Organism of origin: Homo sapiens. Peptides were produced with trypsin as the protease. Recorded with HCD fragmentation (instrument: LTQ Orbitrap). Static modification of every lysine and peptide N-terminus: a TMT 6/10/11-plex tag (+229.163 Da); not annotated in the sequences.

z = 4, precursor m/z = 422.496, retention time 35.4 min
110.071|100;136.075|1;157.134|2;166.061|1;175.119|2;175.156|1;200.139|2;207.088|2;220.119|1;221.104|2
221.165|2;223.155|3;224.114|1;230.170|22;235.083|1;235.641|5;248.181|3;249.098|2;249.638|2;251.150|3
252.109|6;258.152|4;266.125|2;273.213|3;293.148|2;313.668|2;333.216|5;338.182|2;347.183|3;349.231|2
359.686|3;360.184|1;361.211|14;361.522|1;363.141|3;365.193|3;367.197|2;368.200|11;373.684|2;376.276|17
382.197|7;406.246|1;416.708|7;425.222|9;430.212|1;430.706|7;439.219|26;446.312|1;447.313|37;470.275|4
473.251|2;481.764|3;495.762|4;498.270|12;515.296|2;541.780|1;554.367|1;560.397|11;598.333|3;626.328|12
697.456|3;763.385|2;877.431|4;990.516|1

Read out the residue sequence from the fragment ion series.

The precursor, m/z 422.496 with charge state 4+, has neutral mass 1685.955 Da.

Beginning at water plus a proton (19.018), read the y ions from the C-terminus:
y1 376.276: +357.258 = K(+229.16)
y2 447.313: +71.037 = A
y3 560.397: +113.084 = L/I
y4 697.456: +137.059 = H
From the end of the y ladder to the whole peptide (MH+): 989.51 = residues not identified by this step

Series: b; read from: N-terminus; start: a proton (1.007):
b1 361.211: +360.204 = M with the terminal +229.16
b2 498.270: +137.059 = H
b3 626.328: +128.058 = Q
b4 763.385: +137.057 = H
b5 877.431: +114.046 = N
b6 990.516: +113.085 = L/I

Sequence matched: MHQHNIHLAK (theoretical mass 1685.955 Da). Caveat: nothing in these steps tells L from I.

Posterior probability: 99%
Fragment ions:
m/z 376.276: y1
m/z 447.313: y2
m/z 560.397: y3
m/z 697.456: y4
m/z 349.231: y4(2+)
m/z 361.211: b1
m/z 498.270: b2
m/z 249.638: b2(2+)
m/z 626.328: b3
m/z 313.668: b3(2+)
m/z 763.385: b4
m/z 382.197: b4(2+)
m/z 877.431: b5
m/z 439.219: b5(2+)
m/z 293.148: b5(3+)
m/z 990.516: b6
m/z 495.762: b6(2+)
m/z 373.684: b4-NH3(2+)
m/z 430.212: b5-H2O(2+)
m/z 430.706: b5-NH3(2+)
m/z 333.216: a1
m/z 470.275: a2
m/z 598.333: a3
m/z 223.155: internal IH-CO
m/z 224.114: internal HN-CO
m/z 251.150: internal IH
m/z 252.109: internal HN
m/z 266.125: internal HQ
m/z 365.193: internal HNI
m/z 110.071: imm. H
m/z 230.170: whole tag